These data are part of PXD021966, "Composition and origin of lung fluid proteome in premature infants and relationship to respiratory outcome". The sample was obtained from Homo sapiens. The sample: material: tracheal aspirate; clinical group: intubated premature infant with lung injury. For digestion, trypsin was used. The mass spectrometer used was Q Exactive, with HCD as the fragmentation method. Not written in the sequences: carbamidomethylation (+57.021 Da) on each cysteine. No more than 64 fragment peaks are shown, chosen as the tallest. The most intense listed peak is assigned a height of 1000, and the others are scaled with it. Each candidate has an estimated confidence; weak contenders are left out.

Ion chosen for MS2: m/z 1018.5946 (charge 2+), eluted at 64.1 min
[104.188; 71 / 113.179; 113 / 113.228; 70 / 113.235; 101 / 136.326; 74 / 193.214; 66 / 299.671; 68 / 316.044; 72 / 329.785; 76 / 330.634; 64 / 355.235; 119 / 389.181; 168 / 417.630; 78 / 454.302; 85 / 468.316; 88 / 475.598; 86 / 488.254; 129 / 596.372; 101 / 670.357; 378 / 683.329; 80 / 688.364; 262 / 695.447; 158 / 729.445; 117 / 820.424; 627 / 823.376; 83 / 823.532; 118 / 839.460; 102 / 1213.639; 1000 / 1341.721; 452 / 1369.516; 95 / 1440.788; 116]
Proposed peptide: ILQLQVKPSANDQELLVK
Chance of being right: 0.90
Molecular formula: C91H158N24O28; Calculated mass: 2035.1677 Da; Mass error: +3.4 ppm; Matched intensity: 45%; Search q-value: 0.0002; Protein's organism: Homo sapiens; Measured neutral mass: 2035.175 Da; Order taken from the database: I1-Q3, P8-D12, Q13-L15, L16-K18
Peak annotations:
ion	m/z
b(3)	355.235
b(4)	468.316
b(5)	596.372
b(6)	695.447
y(6)	729.445
b(7)	823.532
b(15)^2	839.460
y(11)	1213.639
y(12)	1341.721
y(13)	1440.788